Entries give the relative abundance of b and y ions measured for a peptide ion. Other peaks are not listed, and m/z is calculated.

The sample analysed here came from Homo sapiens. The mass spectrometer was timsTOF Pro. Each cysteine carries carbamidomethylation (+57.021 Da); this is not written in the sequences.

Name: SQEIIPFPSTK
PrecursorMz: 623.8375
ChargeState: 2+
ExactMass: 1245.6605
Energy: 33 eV
moz: [216.10, 248.16, 335.19, 345.14, 432.25, 458.22, 579.31, 668.36, 676.37, 789.45, 815.43, 902.53, 1031.58]
intensity: [29, 3, 43, 52, 76, 37, 28, 20, 100, 41, 23, 14, 33]
annotation: ["b2", "y2", "y3", "b3", "y4", "b4", "y5", "b6", "y6", "y7", "b7", "y8", "y9"]

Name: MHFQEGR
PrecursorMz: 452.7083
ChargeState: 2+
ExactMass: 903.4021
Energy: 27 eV
moz: [269.11, 361.18, 489.24, 636.31, 773.37]
intensity: [95, 57, 75, 100, 57]
annotation: ["b2", "y3", "y4", "y5", "y6"]

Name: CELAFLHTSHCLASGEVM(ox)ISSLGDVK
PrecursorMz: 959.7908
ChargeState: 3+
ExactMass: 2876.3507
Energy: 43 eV
moz: [474.20, 531.31, 598.78, 678.79, 705.38, 735.34, 953.46, 1064.57, 1072.51, 1202.59, 1238.10, 1337.66, 1627.74]
intensity: [59, 100, 86, 76, 53, 78, 79, 62, 41, 77, 93, 50, 45]
annotation: ["b4", "y5", "b10^2+", "b11^2+", "y7", "b12^2+", "y18^2+", "y10", "y20^2+", "y22^2+", "y23^2+", "y13", "b14"]

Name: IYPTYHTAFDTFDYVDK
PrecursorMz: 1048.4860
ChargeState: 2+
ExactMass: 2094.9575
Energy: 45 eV
moz: [361.21, 374.21, 475.26, 524.27, 638.32, 786.37, 876.43, 947.46, 1220.55]
intensity: [35, 29, 58, 35, 48, 26, 40, 100, 10]
annotation: ["y3", "b3", "b4", "y4", "b5", "y6", "b7", "b8", "y10"]

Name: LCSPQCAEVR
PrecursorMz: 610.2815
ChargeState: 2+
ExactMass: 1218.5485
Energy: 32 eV
moz: [361.15, 634.30, 762.36, 817.33, 859.41, 946.44, 1106.47]
intensity: [78, 31, 100, 48, 100, 81, 14]
annotation: ["b3", "y5", "y6", "b7", "y7", "y8", "y9"]

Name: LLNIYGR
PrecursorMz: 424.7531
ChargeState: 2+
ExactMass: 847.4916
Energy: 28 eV
moz: [227.18, 341.22, 395.20, 454.30, 508.29, 622.33, 735.41]
intensity: [14, 3, 33, 9, 13, 100, 28]
annotation: ["b2", "b3", "y3", "b4", "y4", "y5", "y6"]

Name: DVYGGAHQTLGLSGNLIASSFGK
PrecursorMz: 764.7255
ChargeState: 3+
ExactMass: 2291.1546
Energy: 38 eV
moz: [438.23, 525.27, 550.26, 596.30, 678.83, 709.39, 792.39, 822.47, 936.51, 993.54, 1039.54, 1042.50, 1080.57, 1099.52, 1212.60, 1583.78]
intensity: [27, 100, 34, 58, 66, 58, 40, 12, 35, 34, 60, 31, 58, 51, 36, 29]
annotation: ["y4", "y5", "b11^2+", "y6", "b14^2+", "y7", "b16^2+", "y8", "y9", "y10", "y21^2+", "b10", "y11", "b11", "b12", "b16"]

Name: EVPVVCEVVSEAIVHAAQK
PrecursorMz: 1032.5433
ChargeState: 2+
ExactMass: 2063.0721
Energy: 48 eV
moz: [326.17, 346.21, 425.24, 524.31, 554.30, 653.37, 684.34, 813.38, 837.49, 966.54, 1011.52, 1053.57, 1152.64, 1251.71, 1380.75, 1540.78]
intensity: [65, 68, 64, 57, 72, 43, 61, 100, 57, 33, 55, 44, 8, 75, 17, 32]
annotation: ["b3", "y3", "b4", "b5", "y5", "y6", "b6", "b7", "y8", "y9", "b9", "y10", "y11", "y12", "y13", "y14"]

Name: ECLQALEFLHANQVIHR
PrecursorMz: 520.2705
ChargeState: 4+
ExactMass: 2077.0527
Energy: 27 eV
moz: [403.16, 425.26, 487.77, 524.33, 544.31, 602.26, 617.84, 652.39, 682.37, 715.34, 738.91, 766.43, 774.43, 837.47, 838.46, 974.53]
intensity: [13, 34, 50, 33, 41, 27, 39, 28, 100, 27, 40, 30, 33, 47, 63, 21]
annotation: ["b3", "y3", "y8^2+", "y4", "y9^2+", "b5", "y10^2+", "y5", "y11^2+", "b6", "y12^2+", "y6", "y13^2+", "y7", "y14^2+", "y8"]

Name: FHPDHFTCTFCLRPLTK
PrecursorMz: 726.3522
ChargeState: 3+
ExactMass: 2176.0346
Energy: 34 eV
moz: [285.13, 441.70, 497.21, 698.86, 772.39, 860.38, 887.51, 898.43, 946.96, 1034.58, 1135.63, 1290.54, 1295.66]
intensity: [61, 80, 44, 85, 71, 43, 100, 84, 54, 55, 39, 31, 25]
annotation: ["b2", "b7^2+", "b4", "y11^2+", "y12^2+", "b13^2+", "y7", "y14^2+", "y15^2+", "y8", "y9", "b10", "y10"]

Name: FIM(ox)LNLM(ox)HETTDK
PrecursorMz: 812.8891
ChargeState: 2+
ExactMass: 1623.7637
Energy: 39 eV
moz: [363.19, 408.20, 521.28, 593.28, 635.32, 730.34, 748.41, 877.37, 990.46, 1104.50, 1217.58, 1364.62]
intensity: [56, 50, 43, 54, 100, 94, 75, 37, 34, 55, 29, 52]
annotation: ["y3", "b3", "b4", "y5", "b5", "y6", "b6", "y7", "y8", "y9", "y10", "y11"]

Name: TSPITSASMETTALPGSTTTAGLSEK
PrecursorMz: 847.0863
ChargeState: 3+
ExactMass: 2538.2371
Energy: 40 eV
moz: [533.29, 574.79, 604.33, 631.34, 658.34, 705.38, 745.37, 806.43, 876.41, 907.47, 994.51, 1005.46, 1051.53, 1148.58, 1261.66]
intensity: [57, 63, 49, 30, 100, 40, 29, 40, 31, 24, 15, 27, 49, 39, 31]
annotation: ["y5", "y12^2+", "y6", "y13^2+", "b7", "y7", "b8", "y8", "b9", "y9", "y10", "b10", "y11", "y12", "y13"]